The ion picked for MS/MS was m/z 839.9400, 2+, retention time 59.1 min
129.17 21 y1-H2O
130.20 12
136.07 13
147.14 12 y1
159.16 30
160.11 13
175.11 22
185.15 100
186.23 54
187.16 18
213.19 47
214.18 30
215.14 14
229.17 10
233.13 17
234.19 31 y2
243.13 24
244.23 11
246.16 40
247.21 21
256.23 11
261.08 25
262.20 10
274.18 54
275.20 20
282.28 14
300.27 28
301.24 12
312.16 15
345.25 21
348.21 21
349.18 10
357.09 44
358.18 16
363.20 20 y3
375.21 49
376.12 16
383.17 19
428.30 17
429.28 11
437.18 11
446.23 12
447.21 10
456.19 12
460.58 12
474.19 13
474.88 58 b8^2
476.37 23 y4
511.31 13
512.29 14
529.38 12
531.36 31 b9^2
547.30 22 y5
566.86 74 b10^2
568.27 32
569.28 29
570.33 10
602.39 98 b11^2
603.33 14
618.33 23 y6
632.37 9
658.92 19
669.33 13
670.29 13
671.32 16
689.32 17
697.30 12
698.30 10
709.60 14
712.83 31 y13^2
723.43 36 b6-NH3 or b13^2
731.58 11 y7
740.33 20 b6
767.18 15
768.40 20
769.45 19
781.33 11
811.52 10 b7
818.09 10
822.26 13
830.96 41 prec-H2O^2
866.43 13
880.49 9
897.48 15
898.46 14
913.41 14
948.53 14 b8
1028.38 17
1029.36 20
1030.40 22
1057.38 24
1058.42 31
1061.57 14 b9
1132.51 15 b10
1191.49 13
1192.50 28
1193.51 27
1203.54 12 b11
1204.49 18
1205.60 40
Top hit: (+26)-VEVRDDAHLAALESK (30%); something unlisted (70%)
Measured neutral mass: 1677.865 Da

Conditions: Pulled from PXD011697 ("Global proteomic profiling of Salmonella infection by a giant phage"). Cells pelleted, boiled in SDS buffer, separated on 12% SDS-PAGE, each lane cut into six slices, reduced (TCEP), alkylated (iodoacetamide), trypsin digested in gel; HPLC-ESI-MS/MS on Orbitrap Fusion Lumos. The sample: organism: Salmonella enterica serovar Typhimurium; material: cells; medium: M9CA medium with glucose. The digestion used trypsin. The instrument was Orbitrap Fusion Lumos. Low-resolution MS/MS; allow 0.5 m/z on fragment masses.